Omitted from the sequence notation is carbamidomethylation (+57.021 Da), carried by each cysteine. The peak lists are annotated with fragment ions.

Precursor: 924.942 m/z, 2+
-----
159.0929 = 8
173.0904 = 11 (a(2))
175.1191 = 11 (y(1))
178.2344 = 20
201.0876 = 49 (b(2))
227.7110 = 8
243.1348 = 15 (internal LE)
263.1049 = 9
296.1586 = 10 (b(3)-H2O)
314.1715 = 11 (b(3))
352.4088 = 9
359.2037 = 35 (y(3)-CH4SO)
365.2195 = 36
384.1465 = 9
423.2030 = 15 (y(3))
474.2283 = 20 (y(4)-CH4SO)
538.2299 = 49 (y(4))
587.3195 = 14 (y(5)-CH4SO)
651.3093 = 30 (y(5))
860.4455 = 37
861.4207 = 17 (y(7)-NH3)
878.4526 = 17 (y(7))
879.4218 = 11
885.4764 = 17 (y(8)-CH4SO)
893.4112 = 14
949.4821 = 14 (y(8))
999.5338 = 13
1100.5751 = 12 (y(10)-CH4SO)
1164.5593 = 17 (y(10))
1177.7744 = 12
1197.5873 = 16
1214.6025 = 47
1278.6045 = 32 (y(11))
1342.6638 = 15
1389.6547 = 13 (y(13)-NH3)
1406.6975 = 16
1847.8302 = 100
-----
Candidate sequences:
1. EALEGANTNAQVLN[+0.9840]TM[+15.9949]R [almost certain]
Molecular formula: C74H125N23O30S
Observed mass: 1847.869 Da
Residues whose order the peaks leave open: E1-A2, E4-A6, T8-N9, Q11-V12, T15-M16

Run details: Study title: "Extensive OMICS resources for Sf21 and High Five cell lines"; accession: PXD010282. The study's record names Spodoptera frugiperda and Trichoplusia ni. Experimental condition: strain: High Five; material: cells; extract: tryptic peptides, high pH reversed-phase prefractionated; method: MaxQuant Andromeda peak list, HCD FTMS. Cleavage enzyme: trypsin. Processing: isotope clusters collapsed and converted to charge 1; other peaks left as measured.